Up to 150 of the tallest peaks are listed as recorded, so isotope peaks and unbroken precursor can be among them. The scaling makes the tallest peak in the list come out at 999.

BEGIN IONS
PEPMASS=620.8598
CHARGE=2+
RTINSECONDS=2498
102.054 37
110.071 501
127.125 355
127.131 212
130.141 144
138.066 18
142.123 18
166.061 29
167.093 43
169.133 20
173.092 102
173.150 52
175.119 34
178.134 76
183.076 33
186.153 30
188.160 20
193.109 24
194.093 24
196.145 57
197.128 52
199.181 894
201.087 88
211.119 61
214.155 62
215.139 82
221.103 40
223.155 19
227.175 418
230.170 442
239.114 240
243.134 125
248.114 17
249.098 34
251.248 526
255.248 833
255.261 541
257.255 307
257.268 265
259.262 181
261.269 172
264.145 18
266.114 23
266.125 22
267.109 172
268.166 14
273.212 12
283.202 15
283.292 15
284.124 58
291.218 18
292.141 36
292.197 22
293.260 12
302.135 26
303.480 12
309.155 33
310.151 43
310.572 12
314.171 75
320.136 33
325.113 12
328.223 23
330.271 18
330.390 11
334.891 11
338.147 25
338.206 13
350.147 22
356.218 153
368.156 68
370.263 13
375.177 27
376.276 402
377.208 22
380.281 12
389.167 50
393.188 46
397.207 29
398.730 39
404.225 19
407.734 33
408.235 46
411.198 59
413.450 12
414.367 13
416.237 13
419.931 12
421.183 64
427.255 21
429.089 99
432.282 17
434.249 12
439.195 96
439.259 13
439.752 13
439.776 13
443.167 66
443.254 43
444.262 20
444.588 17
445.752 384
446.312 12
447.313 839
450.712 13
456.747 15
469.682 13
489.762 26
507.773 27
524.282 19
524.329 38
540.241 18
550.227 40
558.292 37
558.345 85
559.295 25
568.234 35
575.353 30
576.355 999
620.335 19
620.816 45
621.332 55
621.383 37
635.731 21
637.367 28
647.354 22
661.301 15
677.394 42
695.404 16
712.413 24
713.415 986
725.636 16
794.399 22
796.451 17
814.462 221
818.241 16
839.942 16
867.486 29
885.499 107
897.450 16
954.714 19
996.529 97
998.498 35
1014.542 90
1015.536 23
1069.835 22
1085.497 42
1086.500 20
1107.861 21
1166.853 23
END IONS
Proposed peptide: LIEATHEAK[+229.1629]
Confidence in the match: very high
Runners-up: none close
Modifications: a TMT 6/10/11-plex tag on K9 | Elemental formula: C52[13C]4H94N13[15N]O17 | Monoisotopic mass: 1239.7026 Da | Explained intensity: 61% | Bonds covered: 7 of 8 | Taxon: Cyprinodon variegatus | Order not shown by the fragments: none
Ions assigned:
376.276: y1 +K[+229.1629]
447.313: y2 +A
576.355: y3 +E
713.415: y4 +H
814.462: y5 +T
407.734: y5++
885.499: y6 +A
443.254: y6++
1014.542: y7 +E
507.773: y7++
227.175: b2 +LI
356.218: b3 +E
427.255: b4 +A
794.399: b7 +THE
558.345: y3-H2O
695.404: y4-H2O
796.451: y5-H2O
398.730: y5-H2O++
867.486: y6-H2O
434.249: y6-H2O++
996.529: y7-H2O
338.206: b3-H2O
647.354: b6-H2O
199.181: a2
328.223: a3
173.092: int. AT
183.076: int. EA-H2O
201.087: int. EA
211.119: int. TH-CO
215.139: int. IE-CO
221.103: int. TH-H2O
239.114: int. TH
243.134: int. IE
249.098: int. HE-H2O
267.109: int. HE
284.124: int. EAT-H2O
292.141: int. ATH-H2O
302.135: int. EAT
310.151: int. ATH
314.171: int. IEA
320.136: int. HEA-H2O
338.147: int. HEA
350.147: int. THE-H2O
368.156: int. THE
439.195: int. EATH
102.054: imm(E)
110.071: imm(H)
230.170: tag ion
127.125: reporter
127.131: reporter
130.141: reporter

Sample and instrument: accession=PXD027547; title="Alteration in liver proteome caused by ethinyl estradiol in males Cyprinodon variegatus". Sample: Cyprinodon variegatus. Experimental condition: run type: fraction series; material: liver; sex: male; TMT mix: 5 ethinyl estradiol 100 ng/L pools and 5 solvent control (DMSO) pools; time: 7 days exposure. Proteolysis: trypsin. For these measurements the instrument was LTQ Orbitrap Elite.